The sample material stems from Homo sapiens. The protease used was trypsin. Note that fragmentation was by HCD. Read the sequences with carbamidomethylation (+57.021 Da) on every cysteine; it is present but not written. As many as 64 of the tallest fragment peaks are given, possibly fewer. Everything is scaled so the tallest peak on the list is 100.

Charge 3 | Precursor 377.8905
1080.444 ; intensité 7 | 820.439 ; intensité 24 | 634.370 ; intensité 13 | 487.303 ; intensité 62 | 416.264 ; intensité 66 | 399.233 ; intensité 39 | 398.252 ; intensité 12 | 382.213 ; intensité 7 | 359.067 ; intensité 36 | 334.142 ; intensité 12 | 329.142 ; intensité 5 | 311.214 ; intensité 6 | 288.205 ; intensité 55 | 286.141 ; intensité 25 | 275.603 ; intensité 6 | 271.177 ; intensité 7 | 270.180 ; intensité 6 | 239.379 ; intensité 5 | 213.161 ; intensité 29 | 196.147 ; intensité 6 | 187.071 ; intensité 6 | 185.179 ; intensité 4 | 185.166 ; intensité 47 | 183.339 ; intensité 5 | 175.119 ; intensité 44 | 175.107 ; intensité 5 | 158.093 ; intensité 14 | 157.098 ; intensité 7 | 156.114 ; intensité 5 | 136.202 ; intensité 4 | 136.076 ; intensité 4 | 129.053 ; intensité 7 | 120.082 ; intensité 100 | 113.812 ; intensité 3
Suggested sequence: VLVGEFAQIR [99%]
Molecular formula: C52H86N14O14
Calculated monoisotopic mass: 1130.6448 Da
Source protein: Dynein regulatory complex protein 10 (IQCD, Q96DY2)
Protein's organism: Homo sapiens
Precursor neutral mass: 1130.650 Da
Fragment annotation:
1080.444 ; intensité 7 "?" | 820.439 ; intensité 24 "y7" | 634.370 ; intensité 13 "y5" | 487.303 ; intensité 62 "y4" | 416.264 ; intensité 66 "y3" | 399.233 ; intensité 39 "y3-NH3" | 398.252 ; intensité 12 "y3-H2O" | 382.213 ; intensité 7 "y6^2+" | 359.067 ; intensité 36 "?" | 334.142 ; intensité 12 "int GEF" | 329.142 ; intensité 5 "?" | 311.214 ; intensité 6 "?" | 288.205 ; intensité 55 "y2" | 286.141 ; intensité 25 "int VGE" | 275.603 ; intensité 6 "?" | 271.177 ; intensité 7 "y2-NH3" | 270.180 ; intensité 6 "?" | 239.379 ; intensité 5 "?" | 213.161 ; intensité 29 "b2" | 196.147 ; intensité 6 "?" | 187.071 ; intensité 6 "int GE" | 185.179 ; intensité 4 "?" | 185.166 ; intensité 47 "a2" | 183.339 ; intensité 5 "?" | 175.119 ; intensité 44 "y1" | 175.107 ; intensité 5 "?" | 158.093 ; intensité 14 "y1-NH3" | 157.098 ; intensité 7 "int VG" | 156.114 ; intensité 5 "?" | 136.202 ; intensité 4 "?" | 136.076 ; intensité 4 "?" | 129.053 ; intensité 7 "?" | 120.082 ; intensité 100 "Imm-F" | 113.812 ; intensité 3 "?"